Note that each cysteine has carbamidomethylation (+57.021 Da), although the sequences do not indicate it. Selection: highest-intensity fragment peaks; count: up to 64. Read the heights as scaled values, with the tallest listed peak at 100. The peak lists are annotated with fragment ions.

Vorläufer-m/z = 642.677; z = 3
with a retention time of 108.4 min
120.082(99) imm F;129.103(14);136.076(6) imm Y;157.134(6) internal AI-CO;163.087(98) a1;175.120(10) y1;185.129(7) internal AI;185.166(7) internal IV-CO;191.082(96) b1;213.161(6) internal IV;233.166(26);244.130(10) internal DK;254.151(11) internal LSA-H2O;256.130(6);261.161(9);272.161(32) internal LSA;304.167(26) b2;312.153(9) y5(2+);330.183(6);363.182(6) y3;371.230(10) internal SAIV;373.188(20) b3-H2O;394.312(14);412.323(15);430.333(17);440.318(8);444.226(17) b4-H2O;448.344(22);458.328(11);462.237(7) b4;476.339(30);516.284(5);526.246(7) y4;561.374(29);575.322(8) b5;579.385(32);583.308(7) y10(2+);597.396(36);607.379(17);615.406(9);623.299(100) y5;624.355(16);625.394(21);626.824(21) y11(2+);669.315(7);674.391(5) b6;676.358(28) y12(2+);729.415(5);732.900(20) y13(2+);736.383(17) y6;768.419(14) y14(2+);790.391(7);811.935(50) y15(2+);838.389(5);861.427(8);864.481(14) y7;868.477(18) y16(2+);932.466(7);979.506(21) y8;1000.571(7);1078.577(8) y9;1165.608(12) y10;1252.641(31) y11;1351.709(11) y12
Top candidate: [Carbamyl]-FLSAIVSSVDKIPYGMR (99%)
PTMs: carbamylation on the N-terminus | Molecular formula: C87H140N22O25S | Observed mass: 1925.009 Da | Order taken from the database: G15-M16

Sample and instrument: The sample is from Homo sapiens. Recorded for this sample: material: bladder tissue; method: LC-MS/MS, Q Exactive HF. Proteolysis was carried out with trypsin. Fragmentation = HCD.